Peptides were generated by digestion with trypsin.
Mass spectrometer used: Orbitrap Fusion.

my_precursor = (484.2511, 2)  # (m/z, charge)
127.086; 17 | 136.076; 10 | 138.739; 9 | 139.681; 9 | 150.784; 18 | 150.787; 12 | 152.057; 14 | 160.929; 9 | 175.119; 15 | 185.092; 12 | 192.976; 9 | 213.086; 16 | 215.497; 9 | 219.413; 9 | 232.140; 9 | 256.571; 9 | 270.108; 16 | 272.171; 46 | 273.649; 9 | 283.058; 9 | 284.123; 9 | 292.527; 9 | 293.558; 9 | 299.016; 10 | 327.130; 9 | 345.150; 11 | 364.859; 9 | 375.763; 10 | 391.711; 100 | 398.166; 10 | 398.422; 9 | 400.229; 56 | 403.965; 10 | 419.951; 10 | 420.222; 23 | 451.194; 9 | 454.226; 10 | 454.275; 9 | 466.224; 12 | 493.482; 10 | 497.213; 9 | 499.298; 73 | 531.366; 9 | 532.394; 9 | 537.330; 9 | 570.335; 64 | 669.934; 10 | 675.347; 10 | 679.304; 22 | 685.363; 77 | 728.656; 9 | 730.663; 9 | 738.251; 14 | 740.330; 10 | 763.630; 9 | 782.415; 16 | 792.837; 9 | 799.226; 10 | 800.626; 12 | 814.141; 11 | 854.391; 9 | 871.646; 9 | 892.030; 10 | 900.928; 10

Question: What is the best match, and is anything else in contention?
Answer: AGGPDAVQPR, 99%

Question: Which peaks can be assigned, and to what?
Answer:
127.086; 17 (n/a) | 136.076; 10 (n/a) | 138.739; 9 (n/a) | 139.681; 9 (n/a) | 150.784; 18 (n/a) | 150.787; 12 (n/a) | 152.057; 14 (n/a) | 160.929; 9 (n/a) | 175.119; 15 (y1) | 185.092; 12 (int PD-CO) | 192.976; 9 (n/a) | 213.086; 16 (int PD) | 215.497; 9 (n/a) | 219.413; 9 (n/a) | 232.140; 9 (n/a) | 256.571; 9 (n/a) | 270.108; 16 (int GPD) | 272.171; 46 (y2) | 273.649; 9 (n/a) | 283.058; 9 (n/a) | 284.123; 9 (int PDA) | 292.527; 9 (n/a) | 293.558; 9 (n/a) | 299.016; 10 (n/a) | 327.130; 9 (int GGPD) | 345.150; 11 (n/a) | 364.859; 9 (n/a) | 375.763; 10 (n/a) | 391.711; 100 (y7 2+) | 398.166; 10 (b5) | 398.422; 9 (n/a) | 400.229; 56 (y3) | 403.965; 10 (n/a) | 419.951; 10 (n/a) | 420.222; 23 (y8 2+) | 451.194; 9 (b6-H2O) | 454.226; 10 (n/a) | 454.275; 9 (n/a) | 466.224; 12 (n/a) | 493.482; 10 (n/a) | 497.213; 9 (n/a) | 499.298; 73 (y4) | 531.366; 9 (n/a) | 532.394; 9 (n/a) | 537.330; 9 (n/a) | 570.335; 64 (y5) | 669.934; 10 (n/a) | 675.347; 10 (n/a) | 679.304; 22 (b8-NH3) | 685.363; 77 (y6) | 728.656; 9 (n/a) | 730.663; 9 (n/a) | 738.251; 14 (n/a) | 740.330; 10 (n/a) | 763.630; 9 (n/a) | 782.415; 16 (y7) | 792.837; 9 (n/a) | 799.226; 10 (n/a) | 800.626; 12 (n/a) | 814.141; 11 (n/a) | 854.391; 9 (n/a) | 871.646; 9 (n/a) | 892.030; 10 (n/a) | 900.928; 10 (n/a)